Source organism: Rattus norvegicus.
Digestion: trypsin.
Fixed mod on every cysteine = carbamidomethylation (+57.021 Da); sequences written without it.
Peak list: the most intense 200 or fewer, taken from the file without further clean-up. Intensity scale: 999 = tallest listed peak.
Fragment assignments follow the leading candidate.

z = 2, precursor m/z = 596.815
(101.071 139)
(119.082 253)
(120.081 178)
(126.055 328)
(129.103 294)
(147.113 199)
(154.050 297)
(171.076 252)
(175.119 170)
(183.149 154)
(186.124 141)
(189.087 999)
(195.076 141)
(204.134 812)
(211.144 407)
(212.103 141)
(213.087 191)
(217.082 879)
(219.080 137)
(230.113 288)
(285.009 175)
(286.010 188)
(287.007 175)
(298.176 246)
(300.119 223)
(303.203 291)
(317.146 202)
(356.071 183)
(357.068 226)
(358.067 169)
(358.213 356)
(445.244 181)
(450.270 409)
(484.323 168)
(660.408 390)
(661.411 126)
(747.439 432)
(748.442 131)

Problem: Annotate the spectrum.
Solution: 101.071 -> imm Q, 120.081 -> imm F, 129.103 -> y1-H2O, 147.113 -> y1, 183.149 -> PL-CO internal, 186.124 -> y2-H2O, 189.087 -> a2, 204.134 -> y2, 211.144 -> PL internal, 212.103 -> TQ-H2O internal, 217.082 -> b2, 230.113 -> TQ internal, 298.176 -> SPL internal, 300.119 -> b3-H2O, 303.203 -> y3, 317.146 -> TQS internal, 358.213 -> PLF internal, 445.244 -> SPLF internal, 450.270 -> y4, 660.408 -> y6, 661.411 -> y6 13C, 747.439 -> y7, 748.442 -> y7 13C

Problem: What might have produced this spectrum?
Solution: SETQSPLFVGK (confidence 99%)